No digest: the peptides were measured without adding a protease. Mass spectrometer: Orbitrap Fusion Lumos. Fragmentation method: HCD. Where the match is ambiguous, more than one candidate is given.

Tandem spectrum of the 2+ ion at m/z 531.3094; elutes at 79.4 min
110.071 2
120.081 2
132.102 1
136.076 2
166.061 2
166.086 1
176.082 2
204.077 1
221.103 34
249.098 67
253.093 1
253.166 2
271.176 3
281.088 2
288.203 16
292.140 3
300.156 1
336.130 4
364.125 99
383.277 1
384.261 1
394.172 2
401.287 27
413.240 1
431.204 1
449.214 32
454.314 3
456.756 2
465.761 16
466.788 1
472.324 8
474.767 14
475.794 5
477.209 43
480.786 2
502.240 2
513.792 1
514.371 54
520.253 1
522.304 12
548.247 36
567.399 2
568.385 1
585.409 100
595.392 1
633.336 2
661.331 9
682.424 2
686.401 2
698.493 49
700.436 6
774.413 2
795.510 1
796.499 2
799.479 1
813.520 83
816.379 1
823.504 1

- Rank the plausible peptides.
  {"[Gln->pyro-Glu]-QHDLALLRL": "99%"}

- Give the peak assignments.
  110.071 is imm. H | 132.102 is y1 | 221.103 is a2 | 249.098 is b2 | 253.093 is HD internal | 271.176 is y2-NH3 | 288.203 is y2 | 300.156 is DLA internal | 336.130 is a3 | 364.125 is b3 | 383.277 is y3-H2O | 384.261 is y3-NH3 | 401.287 is y3 | 413.240 is DLAL internal | 449.214 is a4 | 454.314 is ALLR internal | 456.756 is b8-H2O++ | 465.761 is b8++ | 466.788 is y8-H2O++ | 475.794 is y8++ | 477.209 is b4 | 514.371 is y4 | 520.253 is a5 | 522.304 is prec-H2O++ | 548.247 is b5 | 568.385 is y5-NH3 | 585.409 is y5 | 633.336 is a6 | 661.331 is b6 | 698.493 is y6 | 774.413 is b7 | 795.510 is y7-H2O | 796.499 is y7-NH3 | 813.520 is y7